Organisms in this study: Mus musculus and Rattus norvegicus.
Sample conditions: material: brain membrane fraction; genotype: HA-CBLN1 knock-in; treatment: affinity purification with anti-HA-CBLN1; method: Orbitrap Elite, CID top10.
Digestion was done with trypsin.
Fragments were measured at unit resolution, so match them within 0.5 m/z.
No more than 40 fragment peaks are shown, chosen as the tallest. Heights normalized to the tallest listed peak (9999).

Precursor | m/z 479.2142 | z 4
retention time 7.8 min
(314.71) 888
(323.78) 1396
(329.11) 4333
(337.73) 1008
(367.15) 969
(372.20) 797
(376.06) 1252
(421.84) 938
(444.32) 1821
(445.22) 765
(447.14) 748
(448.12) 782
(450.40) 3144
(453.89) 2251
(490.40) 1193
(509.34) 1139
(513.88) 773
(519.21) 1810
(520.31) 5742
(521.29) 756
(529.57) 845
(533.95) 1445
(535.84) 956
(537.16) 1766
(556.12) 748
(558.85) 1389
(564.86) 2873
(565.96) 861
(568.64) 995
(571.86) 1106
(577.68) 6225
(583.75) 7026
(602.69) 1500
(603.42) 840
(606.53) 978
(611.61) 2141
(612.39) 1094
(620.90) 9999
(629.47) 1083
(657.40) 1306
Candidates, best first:
- [Formyl]-HGSGLGHSSSHGQHGSGSGR | 70%
- HGS[Formyl]GLGHSSSHGQHGSGSGR | 10%
- anything else | 20%
The doubt is over which residue is modified.
Neutral mass: 1912.828 Da
Marked peaks under the best match:
  376.06 y4
  520.31 y6
  657.40 y7
  329.11 y7++
  490.40 y10++
  533.95 y11++
  577.68 y12++
  620.90 y13++
  583.75 y19+++
  367.15 b4
  337.73 b7++
  629.47 b13++
  519.21 b6-H2O
  521.29 y6 M+1